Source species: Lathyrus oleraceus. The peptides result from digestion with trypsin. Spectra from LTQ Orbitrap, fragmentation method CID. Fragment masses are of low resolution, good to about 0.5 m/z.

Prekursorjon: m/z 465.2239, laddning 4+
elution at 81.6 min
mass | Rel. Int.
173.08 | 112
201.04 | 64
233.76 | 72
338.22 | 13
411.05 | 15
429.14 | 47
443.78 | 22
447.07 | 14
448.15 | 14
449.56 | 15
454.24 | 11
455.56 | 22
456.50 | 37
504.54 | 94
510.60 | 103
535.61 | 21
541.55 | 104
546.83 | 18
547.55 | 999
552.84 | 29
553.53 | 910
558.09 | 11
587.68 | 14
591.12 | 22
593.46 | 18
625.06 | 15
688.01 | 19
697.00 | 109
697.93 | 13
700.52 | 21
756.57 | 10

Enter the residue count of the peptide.
16 amino acid residues.

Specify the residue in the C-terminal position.
Lysine (K)

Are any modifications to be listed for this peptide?
No, none to report.

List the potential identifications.
SLEEDVAHHTTGDYRK
ID confidence: 99%

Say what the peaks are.
233.76: y3++
429.14: y11+++
700.52: y12++
510.60: y13+++
553.53: y14+++
591.12: y15+++
201.04: b2
697.00: b13++
547.55: y14-H2O+++
173.08: a2

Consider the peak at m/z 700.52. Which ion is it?
The signal at m/z 700.52 corresponds to y12++, namely the last 12 residues (DVAHHTTGDYRK), charge 2+.

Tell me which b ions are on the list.
b2 and b13.